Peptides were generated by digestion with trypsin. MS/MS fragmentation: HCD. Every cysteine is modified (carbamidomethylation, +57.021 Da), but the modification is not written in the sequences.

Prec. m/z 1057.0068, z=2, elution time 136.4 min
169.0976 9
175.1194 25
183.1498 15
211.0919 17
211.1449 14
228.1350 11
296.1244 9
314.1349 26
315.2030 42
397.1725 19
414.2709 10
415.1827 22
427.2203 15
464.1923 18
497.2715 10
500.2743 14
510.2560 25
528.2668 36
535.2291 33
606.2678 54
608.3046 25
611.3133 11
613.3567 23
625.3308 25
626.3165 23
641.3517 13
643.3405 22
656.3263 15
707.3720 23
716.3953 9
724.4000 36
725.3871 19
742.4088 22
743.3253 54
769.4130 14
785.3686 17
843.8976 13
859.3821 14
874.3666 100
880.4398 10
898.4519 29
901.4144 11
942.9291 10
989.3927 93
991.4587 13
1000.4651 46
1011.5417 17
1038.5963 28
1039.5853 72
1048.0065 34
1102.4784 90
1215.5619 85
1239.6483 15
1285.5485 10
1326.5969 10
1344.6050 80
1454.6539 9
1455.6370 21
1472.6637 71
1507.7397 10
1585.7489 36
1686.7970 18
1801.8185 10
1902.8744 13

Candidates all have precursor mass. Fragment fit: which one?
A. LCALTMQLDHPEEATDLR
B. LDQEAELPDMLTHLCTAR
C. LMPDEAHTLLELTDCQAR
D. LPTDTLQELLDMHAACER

Option D: LPTDTLQELLDMHAACER.

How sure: high, 99%
What each peak is: {"175.1194": "y1", "183.1498": "a2", "211.1449": "b2", "296.1244": "int(PTD-18)", "314.1349": "int(PTD)", "415.1827": "int(PTDT)", "427.2203": "b4", "464.1923": "y3", "500.2743": "a5", "510.2560": "b5-18", "528.2668": "b5", "535.2291": "y4", "606.2678": "y5", "613.3567": "a6", "641.3517": "b6", "656.3263": "int(PTDTLQ)", "743.3253": "y6", "769.4130": "b7", "843.8976": "y14^2+", "874.3666": "y7", "880.4398": "b8-18", "898.4519": "b8", "901.4144": "y15^2+", "942.9291": "y16-18^2+", "989.3927": "y8", "991.4587": "y17-18^2+", "1000.4651": "y17^2+", "1011.5417": "b9", "1048.0065": "p-18^2+", "1102.4784": "y9", "1215.5619": "y10", "1239.6483": "b11", "1326.5969": "y11-18", "1344.6050": "y11", "1454.6539": "y12-18", "1455.6370": "y12-17", "1472.6637": "y12", "1507.7397": "b13", "1585.7489": "y13", "1686.7970": "y14", "1801.8185": "y15", "1902.8744": "y16"}